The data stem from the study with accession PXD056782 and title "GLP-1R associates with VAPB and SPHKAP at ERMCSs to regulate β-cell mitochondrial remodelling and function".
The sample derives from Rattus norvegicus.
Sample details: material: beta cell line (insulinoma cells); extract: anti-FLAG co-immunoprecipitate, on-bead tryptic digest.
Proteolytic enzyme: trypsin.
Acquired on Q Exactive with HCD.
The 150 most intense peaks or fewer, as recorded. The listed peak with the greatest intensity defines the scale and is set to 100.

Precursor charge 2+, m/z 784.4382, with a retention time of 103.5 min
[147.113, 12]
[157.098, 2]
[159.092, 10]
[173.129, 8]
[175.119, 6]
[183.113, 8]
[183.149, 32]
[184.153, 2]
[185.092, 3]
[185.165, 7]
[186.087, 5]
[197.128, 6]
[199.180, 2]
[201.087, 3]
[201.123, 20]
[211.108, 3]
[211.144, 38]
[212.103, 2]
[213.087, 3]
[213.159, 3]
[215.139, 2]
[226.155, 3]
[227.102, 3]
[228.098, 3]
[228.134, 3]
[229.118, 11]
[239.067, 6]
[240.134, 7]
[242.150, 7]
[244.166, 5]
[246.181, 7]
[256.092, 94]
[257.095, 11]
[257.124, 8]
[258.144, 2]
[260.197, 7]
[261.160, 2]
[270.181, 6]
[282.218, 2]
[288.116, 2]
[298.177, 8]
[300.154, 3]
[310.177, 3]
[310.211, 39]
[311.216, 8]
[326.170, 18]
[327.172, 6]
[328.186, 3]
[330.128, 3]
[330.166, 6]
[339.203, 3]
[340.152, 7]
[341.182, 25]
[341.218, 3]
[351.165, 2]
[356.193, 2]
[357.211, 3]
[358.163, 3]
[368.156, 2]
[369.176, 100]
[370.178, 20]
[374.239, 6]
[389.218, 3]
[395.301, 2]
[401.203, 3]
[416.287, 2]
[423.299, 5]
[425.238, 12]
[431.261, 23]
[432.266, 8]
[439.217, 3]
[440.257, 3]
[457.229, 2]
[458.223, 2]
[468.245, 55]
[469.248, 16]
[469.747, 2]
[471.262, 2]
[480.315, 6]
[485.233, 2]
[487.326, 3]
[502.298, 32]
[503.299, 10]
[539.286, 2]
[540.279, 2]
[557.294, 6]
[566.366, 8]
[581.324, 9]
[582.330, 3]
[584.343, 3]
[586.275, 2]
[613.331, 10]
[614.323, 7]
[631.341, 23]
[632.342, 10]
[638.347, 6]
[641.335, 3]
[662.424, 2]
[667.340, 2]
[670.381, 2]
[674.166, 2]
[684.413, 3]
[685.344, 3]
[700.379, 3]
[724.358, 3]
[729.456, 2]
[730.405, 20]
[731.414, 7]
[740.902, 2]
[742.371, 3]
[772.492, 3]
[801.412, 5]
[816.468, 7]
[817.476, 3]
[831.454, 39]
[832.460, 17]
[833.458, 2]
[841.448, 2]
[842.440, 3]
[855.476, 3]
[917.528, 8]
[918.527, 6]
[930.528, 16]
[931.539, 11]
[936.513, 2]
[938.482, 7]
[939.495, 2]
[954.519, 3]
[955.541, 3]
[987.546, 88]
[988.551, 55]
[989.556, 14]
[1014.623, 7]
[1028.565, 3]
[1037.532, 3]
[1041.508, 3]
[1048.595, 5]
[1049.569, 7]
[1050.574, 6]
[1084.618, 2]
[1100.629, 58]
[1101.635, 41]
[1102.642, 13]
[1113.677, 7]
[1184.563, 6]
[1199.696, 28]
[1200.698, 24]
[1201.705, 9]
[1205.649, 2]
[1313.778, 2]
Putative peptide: (+43.01)-DPIVIGVTVEAGQVK (prob. 0.90)
PTMs: carbamylation on the N-terminus
Calculated mass: 1566.8617 Da
Explained intensity: 77%
Cleavages seen: 13 of 14
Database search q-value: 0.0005
Measured neutral mass: 1566.862 Da
Residues the ladder does not order: D1-P2
Annotated peaks: 147.113: y1; 157.098: internal-GV; 173.129: internal-VT-CO; 183.113: internal-VT-H2O; 183.149: internal-PI-CO; 184.153: internal-PI-CO+i; 185.165: internal-IV-CO; 186.087: internal-GQ; 201.087: internal-EA; 201.123: internal-VT; 211.108: internal-VE-H2O; 211.144: internal-PI; 213.159: internal-IV; 228.098: a2; 228.134: internal-QV; 229.118: internal-VE; 240.134: internal-GVT-H2O; 246.181: y2; 256.092: b2; 257.095: b2+i; 257.124: internal-AGQ; 258.144: internal-GVT; 270.181: internal-VIG; 300.154: internal-VEA; 310.211: internal-PIV; 311.216: internal-PIV+i; 330.166: internal-TVE; 341.182: a3; 351.165: b3-H2O; 356.193: internal-AGQV; 357.211: y3-NH3; 369.176: b3; 370.178: b3+i; 374.239: y3; 401.203: internal-TVEA; 423.299: internal-PIVI; 431.261: y4; 432.266: y4+i; 468.245: b4; 469.248: b4+i; 480.315: internal-PIVIG; 502.298: y5; 503.299: y5+i; 581.324: b5; 582.330: b5+i; 613.331: y6-H2O; 631.341: y6; 632.342: y6+i; 638.347: b6; 730.405: y7; 731.414: y7+i; 831.454: y8; 832.460: y8+i; 833.458: y8+2i; 930.528: y9; 931.539: y9+i; 987.546: y10; 988.551: y10+i; 989.556: y10+2i; 1100.629: y11; 1101.635: y11+i; 1102.642: y11+2i; 1199.696: y12; 1200.698: y12+i; 1201.705: y12+2i